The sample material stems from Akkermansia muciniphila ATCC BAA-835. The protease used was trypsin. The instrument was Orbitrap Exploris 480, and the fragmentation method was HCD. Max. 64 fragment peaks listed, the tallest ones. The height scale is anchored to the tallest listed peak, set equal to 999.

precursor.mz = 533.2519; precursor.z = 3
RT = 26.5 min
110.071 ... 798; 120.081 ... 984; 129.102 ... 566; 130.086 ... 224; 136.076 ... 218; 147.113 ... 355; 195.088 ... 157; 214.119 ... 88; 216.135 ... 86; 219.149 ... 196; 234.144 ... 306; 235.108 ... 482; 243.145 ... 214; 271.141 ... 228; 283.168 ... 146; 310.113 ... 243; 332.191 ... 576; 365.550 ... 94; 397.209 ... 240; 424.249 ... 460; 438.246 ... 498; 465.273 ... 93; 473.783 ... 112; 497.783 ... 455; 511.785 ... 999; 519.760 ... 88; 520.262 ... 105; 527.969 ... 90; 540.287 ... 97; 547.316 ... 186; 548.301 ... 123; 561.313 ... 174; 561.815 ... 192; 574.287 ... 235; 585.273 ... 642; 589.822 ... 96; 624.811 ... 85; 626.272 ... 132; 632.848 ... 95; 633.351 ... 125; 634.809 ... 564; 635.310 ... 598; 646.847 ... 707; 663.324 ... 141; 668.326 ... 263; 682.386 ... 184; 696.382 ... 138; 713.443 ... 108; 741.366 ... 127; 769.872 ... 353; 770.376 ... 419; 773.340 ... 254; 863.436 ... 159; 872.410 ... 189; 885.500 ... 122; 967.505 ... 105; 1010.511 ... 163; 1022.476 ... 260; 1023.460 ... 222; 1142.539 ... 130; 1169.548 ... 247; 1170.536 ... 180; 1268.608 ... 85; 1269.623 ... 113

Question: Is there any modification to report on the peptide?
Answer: No, none to report.

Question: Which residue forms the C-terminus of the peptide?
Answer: K, that is, lysine.

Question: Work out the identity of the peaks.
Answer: y1 (147.113) | y4 (548.301) | y5 (663.324) | y7 (863.436) | y8 (1010.511) | y9^2+ (574.287) | y10^2+ (624.811) | y11^2+ (668.326) | y1-H2O (129.102) | y1-NH3 (130.086) | a2 (235.108) | H immonium (110.071) | F immonium (120.081)

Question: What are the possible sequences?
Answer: DFSTHFSLDNMRK - 99%
Probable co-eluting peptide: HGDKRAPIFVGGGVVFGPRPCDYSK [z=5] - b2 (195.088) | y2 (234.144) | b3 (310.113) | y3 (397.209) | y9 (1022.476) | y11 (1268.608)